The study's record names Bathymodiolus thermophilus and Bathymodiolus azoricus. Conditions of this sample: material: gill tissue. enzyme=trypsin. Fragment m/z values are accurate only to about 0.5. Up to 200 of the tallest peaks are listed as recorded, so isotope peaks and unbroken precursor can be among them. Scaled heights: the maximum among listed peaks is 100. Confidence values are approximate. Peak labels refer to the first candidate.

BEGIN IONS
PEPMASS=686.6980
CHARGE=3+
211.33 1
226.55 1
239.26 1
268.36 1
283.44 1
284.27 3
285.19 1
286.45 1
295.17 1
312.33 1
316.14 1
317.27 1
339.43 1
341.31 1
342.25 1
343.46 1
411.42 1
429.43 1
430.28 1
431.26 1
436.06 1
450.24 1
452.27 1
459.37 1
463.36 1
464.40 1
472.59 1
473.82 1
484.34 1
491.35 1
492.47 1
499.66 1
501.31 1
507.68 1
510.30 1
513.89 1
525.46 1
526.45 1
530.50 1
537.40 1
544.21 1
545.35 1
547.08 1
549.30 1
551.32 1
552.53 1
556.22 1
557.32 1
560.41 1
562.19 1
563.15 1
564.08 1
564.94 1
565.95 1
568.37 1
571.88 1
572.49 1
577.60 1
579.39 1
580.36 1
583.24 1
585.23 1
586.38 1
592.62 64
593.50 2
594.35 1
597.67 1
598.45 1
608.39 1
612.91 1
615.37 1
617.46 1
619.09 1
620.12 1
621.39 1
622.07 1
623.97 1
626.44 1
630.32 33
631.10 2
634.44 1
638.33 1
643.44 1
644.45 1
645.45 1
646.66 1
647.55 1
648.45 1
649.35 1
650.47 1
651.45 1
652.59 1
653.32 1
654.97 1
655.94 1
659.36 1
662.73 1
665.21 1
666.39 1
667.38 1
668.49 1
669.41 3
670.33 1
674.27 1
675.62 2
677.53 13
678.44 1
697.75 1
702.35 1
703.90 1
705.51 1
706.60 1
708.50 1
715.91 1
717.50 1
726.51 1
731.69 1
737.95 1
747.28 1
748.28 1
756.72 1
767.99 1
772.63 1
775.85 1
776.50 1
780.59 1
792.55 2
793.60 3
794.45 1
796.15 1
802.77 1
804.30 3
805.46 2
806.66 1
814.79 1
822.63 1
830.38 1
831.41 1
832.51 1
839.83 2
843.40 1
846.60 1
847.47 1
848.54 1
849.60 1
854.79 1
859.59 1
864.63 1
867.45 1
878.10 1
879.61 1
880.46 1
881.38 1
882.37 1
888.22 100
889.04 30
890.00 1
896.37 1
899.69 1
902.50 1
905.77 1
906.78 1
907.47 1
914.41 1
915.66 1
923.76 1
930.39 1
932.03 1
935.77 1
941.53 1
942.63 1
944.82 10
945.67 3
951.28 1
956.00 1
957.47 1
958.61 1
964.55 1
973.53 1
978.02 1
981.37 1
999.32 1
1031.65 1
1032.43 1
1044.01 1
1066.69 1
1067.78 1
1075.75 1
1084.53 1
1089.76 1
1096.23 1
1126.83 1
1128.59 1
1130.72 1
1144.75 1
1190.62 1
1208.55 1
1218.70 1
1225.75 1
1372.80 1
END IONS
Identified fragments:
* 804.30 = y14++
* 888.22 = y16++ +PA
* 592.62 = y16+++
* 944.82 = y17++ +I
* 630.32 = y17+++
* 284.27 = b3 +AVI
* 793.60 = b8
* 669.41 = y6-NH3
* 677.53 = b13-H2O++
* 670.33 = y6-NH3 isotope
* 794.45 = b8 isotope
Candidate sequences:
* AVIPANINHPESEPMIIGR (confidence 0.90)
PTMs: none
Molecular formula: C90H148N26O27S
Monoisotopic mass: 2057.0728 Da
Share of listed intensity explained: 68%
Observed mass: 2057.072 Da
Residues whose order the peaks leave open: A1-V2, P4-A5, N6-N8, H9-R19